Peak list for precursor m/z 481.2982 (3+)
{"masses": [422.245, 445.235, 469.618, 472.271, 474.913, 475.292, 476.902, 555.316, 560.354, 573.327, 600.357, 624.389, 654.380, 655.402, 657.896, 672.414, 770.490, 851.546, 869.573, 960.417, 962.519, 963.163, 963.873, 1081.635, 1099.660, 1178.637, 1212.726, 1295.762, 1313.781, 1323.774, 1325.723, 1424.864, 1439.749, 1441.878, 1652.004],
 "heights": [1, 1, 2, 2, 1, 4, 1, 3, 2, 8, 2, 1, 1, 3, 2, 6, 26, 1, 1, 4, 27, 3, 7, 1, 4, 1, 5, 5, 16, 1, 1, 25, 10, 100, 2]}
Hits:
1) KTLETVPLERKK - 99%
Chemical formula: C64H116N18O19; Calculated mass: 1440.8664 Da; Intensity explained: 68%; Bonds covered: 8 of 11; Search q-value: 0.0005; Neutral mass: 1440.873 Da; Residues whose order the peaks leave open: P7-L8, E9-K11
Peak identities:
445.235 int. TLET
472.271 b4
475.292 p-H2O^3
555.316 b5-H2O
560.354 y4
573.327 b5
624.389 int. PLERK
654.380 b6-H2O
655.402 y5-H2O
672.414 b6
770.490 y6
851.546 y7-H2O
869.573 y7
1081.635 y9-H2O
1099.660 y9
1212.726 y10
1295.762 b11
1313.781 y11
1441.878 p

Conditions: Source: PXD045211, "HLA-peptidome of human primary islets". Sampled organism(s): Homo sapiens. Conditions of this sample: material: pancreatic islets; clinical group: non-diabetic donor; treatment: none (untreated); extract: HLA class I-bound peptides (W6/32 immunoprecipitation). These peptides were analyzed without prior protease digestion. Instrument | timsTOF SCP.